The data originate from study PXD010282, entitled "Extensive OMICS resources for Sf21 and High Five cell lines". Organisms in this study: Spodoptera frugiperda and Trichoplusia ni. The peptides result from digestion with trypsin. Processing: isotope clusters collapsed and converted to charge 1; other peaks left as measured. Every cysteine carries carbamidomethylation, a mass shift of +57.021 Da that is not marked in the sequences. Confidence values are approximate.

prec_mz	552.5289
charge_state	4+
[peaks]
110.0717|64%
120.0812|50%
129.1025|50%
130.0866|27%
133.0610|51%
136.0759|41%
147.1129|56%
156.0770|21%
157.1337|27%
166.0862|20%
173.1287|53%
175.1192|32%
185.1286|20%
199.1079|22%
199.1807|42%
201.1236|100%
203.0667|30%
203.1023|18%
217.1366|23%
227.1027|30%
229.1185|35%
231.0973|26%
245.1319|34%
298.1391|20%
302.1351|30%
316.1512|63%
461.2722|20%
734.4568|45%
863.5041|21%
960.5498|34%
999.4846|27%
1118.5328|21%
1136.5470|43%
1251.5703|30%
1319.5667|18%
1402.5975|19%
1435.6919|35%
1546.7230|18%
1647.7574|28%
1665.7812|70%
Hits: {"ISDLITEALDHTDNAHNTVK": "probable"}
PTMs: none
Theoretical neutral mass: 2206.0866 Da
Mass error: -0.0 ppm
Explained intensity: 65%
Specificity: one end was not made by the enzyme
Stretches of unproven order: I1-S2, T6-E7, A8-L9, T12-H16, N17-V19
Peak labels: immonium H 110.0717; y1-H2O 129.1025; y1-NH3 130.0866; y1 147.1129; AL-CO internal 157.1337; a2 173.1287; AL internal 185.1286; b2 201.1236; SD internal 203.0667; TE-CO internal 203.1023; DL internal 229.1185; TE internal 231.0973; b3-H2O 298.1391; TEA internal 302.1351; b3 316.1512; y4 461.2722; y9 999.4846; y10-H2O 1118.5328; y10 1136.5470; y11 1251.5703; y13 1435.6919; y14-H2O 1546.7230; y15-H2O 1647.7574; y15 1665.7812